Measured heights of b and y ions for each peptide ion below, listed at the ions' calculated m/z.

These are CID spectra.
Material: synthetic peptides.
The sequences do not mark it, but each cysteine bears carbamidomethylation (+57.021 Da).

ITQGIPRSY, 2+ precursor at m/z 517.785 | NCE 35
<peaks>
[182.081,0.028] [y1]
[215.139,0.123] [b2]
[261.637,0.048] [y4^2+]
[269.113,0.048] [y2]
[318.179,0.004] [y5^2+]
[343.198,0.073] [b3]
[400.219,0.221] [b4]
[410.719,1.000] [y7^2+]
[425.214,0.080] [y3]
[427.248,0.070] [b8^2+]
[461.243,0.348] [y8^2+]
[513.303,0.001] [b5]
[522.267,0.461] [y4]
[610.356,0.014] [b6]
[635.351,0.117] [y5]
[692.373,0.738] [y6]
[766.457,0.034] [b7]
[820.431,0.387] [y7]
[853.489,0.028] [b8]
[921.479,0.046] [y8]
</peaks>

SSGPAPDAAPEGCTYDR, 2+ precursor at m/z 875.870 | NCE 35
<peaks>
[290.146,0.025] [y2]
[329.146,0.034] [b4]
[400.183,0.114] [b5]
[453.209,0.033] [y3]
[497.235,0.015] [b6]
[499.206,0.052] [y8^2+]
[554.257,0.023] [y4]
[570.243,0.017] [y10^2+]
[612.262,0.145] [b7]
[676.283,0.271] [y12^2+]
[683.299,0.094] [b8]
[714.288,0.078] [y5]
[754.337,0.365] [b9]
[760.328,0.105] [y14^2+]
[771.309,0.190] [y6]
[788.838,0.714] [y15^2+]
[832.354,0.145] [y16^2+]
[851.389,0.019] [b10]
[900.352,0.027] [y7]
[980.432,0.033] [b11]
[997.404,1.000] [y8]
[1037.453,0.035] [b12]
[1068.442,0.295] [y9]
[1139.479,0.123] [y10]
[1254.505,0.019] [y11]
[1298.532,0.003] [b14]
[1351.558,0.520] [y12]
[1422.595,0.009] [y13]
[1461.595,0.019] [b15]
[1576.622,0.054] [b16]
[1576.670,0.054] [y15]
</peaks>

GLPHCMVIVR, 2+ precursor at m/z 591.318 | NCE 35
<peaks>
[171.113,0.002] [b2]
[175.119,0.009] [y1]
[268.166,0.003] [b3]
[274.187,0.014] [y2]
[283.131,0.001] [b5^2+]
[309.194,0.001] [y5^2+]
[387.271,0.022] [y3]
[389.209,0.008] [y6^2+]
[398.186,0.003] [b7^2+]
[405.224,0.018] [b4]
[457.739,0.057] [y7^2+]
[486.340,0.012] [y4]
[504.262,0.005] [b9^2+]
[506.265,1.000] [y8^2+]
[562.807,0.028] [y9^2+]
[565.255,0.011] [b5]
[617.380,0.031] [y5]
[696.296,0.008] [b6]
[777.411,0.110] [y6]
[795.364,0.010] [b7]
[908.448,0.010] [b8]
[914.470,0.027] [y7]
[1007.516,0.019] [b9]
[1011.523,0.035] [y8]
</peaks>

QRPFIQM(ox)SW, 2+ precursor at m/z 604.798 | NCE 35
<peaks>
[205.097,0.106] [y1]
[265.148,0.009] [b4^2+]
[285.167,0.487] [b2]
[292.129,0.194] [y2]
[321.690,0.001] [b5^2+]
[382.220,0.014] [b3]
[385.719,0.018] [b6^2+]
[439.165,0.196] [y3]
[459.237,0.092] [b7^2+]
[502.753,0.489] [b8^2+]
[529.288,0.117] [b4]
[567.223,0.426] [y4]
[642.372,0.594] [b5]
[680.307,0.180] [y5]
[770.431,0.244] [b6]
[827.376,0.011] [y6]
[917.466,0.223] [b7]
[924.428,1.000] [y7]
[1004.498,0.139] [b8]
[1080.530,0.005] [y8]
</peaks>

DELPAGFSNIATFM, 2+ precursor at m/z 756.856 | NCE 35
<peaks>
[245.077,0.104] [b2]
[297.127,0.174] [y2]
[358.161,0.216] [b3]
[398.174,0.080] [y3]
[455.214,0.015] [b4]
[469.212,0.157] [y4]
[526.251,0.067] [b5]
[582.296,0.072] [y5]
[583.272,0.083] [b6]
[696.339,0.136] [y6]
[730.341,1.000] [b7]
[783.371,0.905] [y7]
[817.373,0.134] [b8]
[930.439,0.069] [y8]
[931.416,0.081] [b9]
[987.460,0.141] [y9]
[1044.500,0.291] [b10]
[1058.498,0.023] [y10]
[1115.537,0.216] [b11]
[1155.550,0.634] [y11]
[1216.584,0.287] [b12]
[1268.634,0.005] [y12]
[1363.653,0.066] [b13]
[1397.677,0.001] [y13]
</peaks>

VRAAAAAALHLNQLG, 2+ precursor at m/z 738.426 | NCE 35
<peaks>
[256.177,0.006] [b2]
[306.185,0.001] [b7^2+]
[317.182,0.011] [y3]
[327.214,0.007] [b3]
[398.245,0.012] [b9^2+]
[398.251,0.012] [b4]
[431.225,0.014] [y4]
[433.248,0.002] [y8^2+]
[466.775,0.120] [b10^2+]
[469.288,0.032] [b5]
[504.285,0.003] [y10^2+]
[523.317,0.071] [b11^2+]
[539.804,0.006] [y11^2+]
[540.325,0.036] [b6]
[544.309,0.022] [y5]
[575.322,0.021] [y12^2+]
[580.338,0.172] [b12^2+]
[610.841,0.009] [y13^2+]
[611.362,0.050] [b7]
[644.368,0.482] [b13^2+]
[681.368,0.117] [y6]
[682.399,0.385] [b8]
[688.891,0.006] [y14^2+]
[700.910,1.000] [b14^2+]
[794.452,0.033] [y7]
[795.484,0.217] [b9]
[865.489,0.033] [y8]
[932.542,0.130] [b10]
[936.526,0.020] [y9]
[1007.563,0.014] [y10]
[1045.626,0.132] [b11]
[1078.600,0.008] [y11]
[1149.637,0.003] [y12]
[1159.669,0.044] [b12]
[1220.675,0.014] [y13]
[1287.728,0.003] [b13]
</peaks>

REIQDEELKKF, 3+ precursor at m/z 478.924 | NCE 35
<peaks>
[166.086,0.122] [y1]
[200.121,0.004] [b3^2+]
[211.642,0.001] [y3^2+]
[264.150,0.031] [b4^2+]
[268.184,0.148] [y4^2+]
[286.151,0.087] [b2]
[294.181,0.161] [y2]
[321.664,0.013] [b5^2+]
[332.705,0.061] [y5^2+]
[386.185,0.016] [b6^2+]
[397.226,0.534] [y6^2+]
[399.235,0.324] [b3]
[422.276,0.154] [y3]
[450.707,0.017] [b7^2+]
[454.740,0.065] [y7^2+]
[507.249,0.004] [b8^2+]
[518.769,0.025] [y8^2+]
[527.294,0.302] [b4]
[535.360,0.213] [y4]
[571.296,0.025] [b9^2+]
[575.311,0.025] [y9^2+]
[635.344,0.406] [b10^2+]
[639.832,0.010] [y10^2+]
[642.321,1.000] [b5]
[664.403,0.206] [y5]
[771.363,0.205] [b6]
[793.445,0.055] [y6]
[900.406,0.157] [b7]
[908.472,0.077] [y7]
[1013.490,0.149] [b8]
[1036.531,0.002] [y8]
[1141.585,0.060] [b9]
[1149.615,0.001] [y9]
[1278.658,0.001] [y10]
</peaks>

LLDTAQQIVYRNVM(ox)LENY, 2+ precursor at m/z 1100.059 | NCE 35
<peaks>
[342.202,0.009] [b3]
[425.167,0.042] [y3]
[443.250,0.010] [b4]
[514.287,0.028] [b5]
[538.251,0.067] [y4]
[609.285,0.005] [y9^2+]
[642.346,0.029] [b6]
[651.364,0.013] [b11^2+]
[685.286,0.155] [y5]
[708.386,0.009] [b12^2+]
[757.920,0.037] [b13^2+]
[770.404,0.091] [b7]
[779.390,0.021] [y12^2+]
[784.355,0.025] [y6]
[831.438,0.250] [b14^2+]
[843.419,0.008] [y13^2+]
[878.938,0.068] [y14^2+]
[883.488,0.170] [b8]
[887.980,0.406] [b15^2+]
[898.398,0.070] [y7]
[929.462,0.057] [y15^2+]
[952.501,1.000] [b16^2+]
[982.557,0.176] [b9]
[986.975,0.054] [y16^2+]
[1009.522,0.675] [b17^2+]
[1043.517,0.016] [y17^2+]
[1054.499,0.278] [y8]
[1145.620,0.104] [b10]
[1217.562,0.304] [y9]
[1301.721,0.202] [b11]
[1316.630,0.141] [y10]
[1415.764,0.084] [b12]
[1429.714,0.044] [y11]
[1514.833,0.426] [b13]
[1557.773,0.051] [y12]
[1661.868,0.275] [b14]
[1685.832,0.028] [y13]
[1756.869,0.011] [y14]
[1774.952,0.139] [b15]
[1857.916,0.002] [y15]
[1903.995,0.034] [b16]
[1972.943,0.001] [y16]
</peaks>

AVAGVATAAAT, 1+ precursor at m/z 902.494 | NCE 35
<peaks>
[299.171,0.003] [b4]
[333.177,0.001] [y4]
[398.240,0.013] [b5]
[434.225,0.006] [y5]
[469.277,0.052] [b6]
[505.262,0.017] [y6]
[570.325,0.051] [b7]
[604.330,0.005] [y7]
[641.362,0.301] [b8]
[661.352,0.009] [y8]
[712.399,0.597] [b9]
[732.389,0.043] [y9]
[783.436,1.000] [b10]
[831.457,0.036] [y10]
</peaks>

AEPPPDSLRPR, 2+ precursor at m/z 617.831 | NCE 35
<peaks>
[175.119,0.003] [y1]
[201.087,0.004] [b2]
[272.172,0.009] [y2]
[298.140,0.003] [b3]
[314.698,0.015] [y5^2+]
[372.212,0.007] [y6^2+]
[395.193,0.005] [b4]
[420.738,0.024] [y7^2+]
[428.273,0.007] [y3]
[469.264,0.047] [y8^2+]
[492.245,0.002] [b5]
[517.791,1.000] [y9^2+]
[541.357,0.007] [y4]
[582.312,0.015] [y10^2+]
[607.272,0.009] [b6]
[628.389,0.062] [y5]
[743.416,0.004] [y6]
[807.388,0.003] [b8]
[840.469,0.013] [y7]
[937.521,0.013] [y8]
[963.489,0.012] [b9]
[1034.574,0.008] [y9]
[1060.542,0.008] [b10]
[1163.617,0.001] [y10]
</peaks>

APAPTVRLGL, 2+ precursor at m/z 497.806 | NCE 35
<peaks>
[169.097,0.180] [b2]
[189.123,0.010] [y2]
[240.134,0.240] [b3]
[279.192,0.002] [y5^2+]
[302.207,0.009] [y3]
[329.716,0.016] [y6^2+]
[337.187,0.010] [b4]
[347.206,0.007] [b7^2+]
[378.242,0.543] [y7^2+]
[403.748,0.031] [b8^2+]
[413.761,0.372] [y8^2+]
[432.259,0.053] [b9^2+]
[438.235,0.008] [b5]
[458.309,0.056] [y4]
[462.287,0.451] [y9^2+]
[537.303,0.016] [b6]
[557.377,0.048] [y5]
[658.425,0.103] [y6]
[693.404,0.022] [b7]
[755.477,1.000] [y7]
[806.488,0.010] [b8]
[826.515,0.315] [y8]
[863.510,0.010] [b9]
[923.567,0.007] [y9]
</peaks>

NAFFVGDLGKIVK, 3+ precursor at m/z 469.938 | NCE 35
<peaks>
[147.113,0.002] [y1]
[180.136,0.001] [y3^2+]
[186.087,0.081] [b2]
[244.184,0.011] [y4^2+]
[246.181,0.004] [y2]
[272.694,0.006] [y5^2+]
[329.237,0.048] [y6^2+]
[333.156,0.083] [b3]
[359.265,0.010] [y3]
[386.750,0.010] [y7^2+]
[415.261,0.118] [y8^2+]
[464.795,0.072] [y9^2+]
[480.224,0.008] [b4]
[487.360,0.003] [y4]
[525.274,0.003] [b10^2+]
[538.329,0.406] [y10^2+]
[544.382,0.014] [y5]
[579.293,0.008] [b5]
[611.863,1.000] [y11^2+]
[631.351,0.005] [b12^2+]
[636.314,0.001] [b6]
[647.382,0.140] [y12^2+]
[657.466,0.006] [y6]
[751.341,0.007] [b7]
[772.493,0.002] [y7]
[829.514,0.002] [y8]
[864.425,0.001] [b8]
[1162.625,0.001] [b11]
</peaks>